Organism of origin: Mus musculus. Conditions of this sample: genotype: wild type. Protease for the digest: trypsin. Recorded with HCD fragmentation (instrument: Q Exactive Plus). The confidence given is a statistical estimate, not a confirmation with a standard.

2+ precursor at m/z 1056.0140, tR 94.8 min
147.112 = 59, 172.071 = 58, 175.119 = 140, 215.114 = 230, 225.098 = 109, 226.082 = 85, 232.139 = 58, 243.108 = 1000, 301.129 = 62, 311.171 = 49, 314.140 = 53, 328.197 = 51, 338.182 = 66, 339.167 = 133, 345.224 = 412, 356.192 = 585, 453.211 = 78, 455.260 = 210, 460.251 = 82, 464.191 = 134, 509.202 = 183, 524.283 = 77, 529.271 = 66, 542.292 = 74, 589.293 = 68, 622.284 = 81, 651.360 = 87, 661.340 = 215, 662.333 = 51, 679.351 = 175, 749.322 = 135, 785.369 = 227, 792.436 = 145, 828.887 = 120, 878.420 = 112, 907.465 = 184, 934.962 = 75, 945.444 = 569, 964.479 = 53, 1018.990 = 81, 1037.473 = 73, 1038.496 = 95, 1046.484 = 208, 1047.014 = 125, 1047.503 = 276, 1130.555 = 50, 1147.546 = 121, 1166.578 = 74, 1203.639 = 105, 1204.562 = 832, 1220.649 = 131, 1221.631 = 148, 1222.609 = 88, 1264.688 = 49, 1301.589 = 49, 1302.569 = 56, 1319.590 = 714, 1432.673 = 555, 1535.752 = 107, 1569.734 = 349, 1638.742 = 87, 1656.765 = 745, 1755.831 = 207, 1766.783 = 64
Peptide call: (+57.02)-NALVSHLDGTTPVC(+57.02)EDIGR, 80%
Observed mass: 2110.013 Da
Peak annotations:
  175.119 y1+
  232.139 y2+
  345.224 y3+
  460.251 y4+
  589.293 y5+
  749.322 y6+
  945.444 y8+
  1046.484 y9+
  1147.546 y10+
  1204.562 y11+
  1319.590 y12+
  1432.673 y13+
  1569.734 y14+
  785.369 y14++
  1656.765 y15+
  828.887 y15++
  1755.831 y16+
  878.420 y16++
  934.962 y17++
  172.071 b1+
  243.108 b2+
  356.192 b3+
  455.260 b4+
  542.292 b5+
  679.351 b6+
  792.436 b7+
  907.465 b8+
  964.479 b9+
  1166.578 b11+
  1301.589 y12-H2O+
  1302.569 y12-NH3+
  1638.742 y15-H2O+
  225.098 b2-H2O+
  226.082 b2-NH3+
  338.182 b3-H2O+
  339.167 b3-NH3+
  524.283 b5-H2O+
  661.340 b6-H2O+
  215.114 a2+
  328.197 a3+
  651.360 a6+
  1047.014 prec-H2O++
  1047.503 prec-NH3++
  453.211 int(SHLD)